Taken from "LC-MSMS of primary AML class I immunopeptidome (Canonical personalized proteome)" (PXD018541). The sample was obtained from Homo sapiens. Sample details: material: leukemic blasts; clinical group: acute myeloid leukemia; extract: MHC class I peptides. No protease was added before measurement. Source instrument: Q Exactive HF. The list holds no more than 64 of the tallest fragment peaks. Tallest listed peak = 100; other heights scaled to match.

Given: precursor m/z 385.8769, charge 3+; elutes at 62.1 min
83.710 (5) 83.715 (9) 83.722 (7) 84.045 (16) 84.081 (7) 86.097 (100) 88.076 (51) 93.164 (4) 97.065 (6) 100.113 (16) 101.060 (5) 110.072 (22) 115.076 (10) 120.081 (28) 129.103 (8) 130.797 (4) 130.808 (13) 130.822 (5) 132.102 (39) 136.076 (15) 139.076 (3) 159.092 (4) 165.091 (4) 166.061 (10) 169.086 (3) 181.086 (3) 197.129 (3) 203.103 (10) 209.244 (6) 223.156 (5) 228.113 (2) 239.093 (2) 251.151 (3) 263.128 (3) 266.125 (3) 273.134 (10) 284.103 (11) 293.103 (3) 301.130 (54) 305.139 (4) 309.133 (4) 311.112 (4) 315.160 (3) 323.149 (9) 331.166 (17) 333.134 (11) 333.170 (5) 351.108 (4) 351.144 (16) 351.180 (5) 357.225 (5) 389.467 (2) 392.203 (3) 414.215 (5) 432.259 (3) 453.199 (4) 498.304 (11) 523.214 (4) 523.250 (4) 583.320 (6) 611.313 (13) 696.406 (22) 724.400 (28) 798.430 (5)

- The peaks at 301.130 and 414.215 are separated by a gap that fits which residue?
  Subtraction gives 113.085, which matches the residue mass of leucine or isoleucine (L/I) (113.084).

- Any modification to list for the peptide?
  No, nothing to report.

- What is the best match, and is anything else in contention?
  {"YHILRDPEL": 0.95}

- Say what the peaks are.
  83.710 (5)[?] 83.715 (9)[?] 83.722 (7)[?] 84.045 (16)[immonium E-H2O] 84.081 (7)[?] 86.097 (100)[immonium L/I] 88.076 (51)[?] 93.164 (4)[?] 97.065 (6)[?] 100.113 (16)[?] 101.060 (5)[?] 110.072 (22)[immonium H] 115.076 (10)[?] 120.081 (28)[?] 129.103 (8)[?] 130.797 (4)[?] 130.808 (13)[?] 130.822 (5)[?] 132.102 (39)[y1] 136.076 (15)[immonium Y] 139.076 (3)[?] 159.092 (4)[?] 165.091 (4)[?] 166.061 (10)[?] 169.086 (3)[?] 181.086 (3)[?] 197.129 (3)[?] 203.103 (10)[?] 209.244 (6)[?] 223.156 (5)[internal HI-CO] 228.113 (2)[?] 239.093 (2)[?] 251.151 (3)[internal HI] 263.128 (3)[?] 266.125 (3)[?] 273.134 (10)[a2] 284.103 (11)[?] 293.103 (3)[?] 301.130 (54)[b2] 305.139 (4)[?] 309.133 (4)[?] 311.112 (4)[?] 315.160 (3)[?] 323.149 (9)[?] 331.166 (17)[?] 333.134 (11)[?] 333.170 (5)[?] 351.108 (4)[?] 351.144 (16)[?] 351.180 (5)[?] 357.225 (5)[?] 389.467 (2)[?] 392.203 (3)[?] 414.215 (5)[b3] 432.259 (3)[?] 453.199 (4)[?] 498.304 (11)[internal ILRD] 523.214 (4)[?] 523.250 (4)[?] 583.320 (6)[?] 611.313 (13)[y5-H2O] 696.406 (22)[?] 724.400 (28)[y6-H2O] 798.430 (5)[b6]

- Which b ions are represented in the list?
  b2, b3 and b6.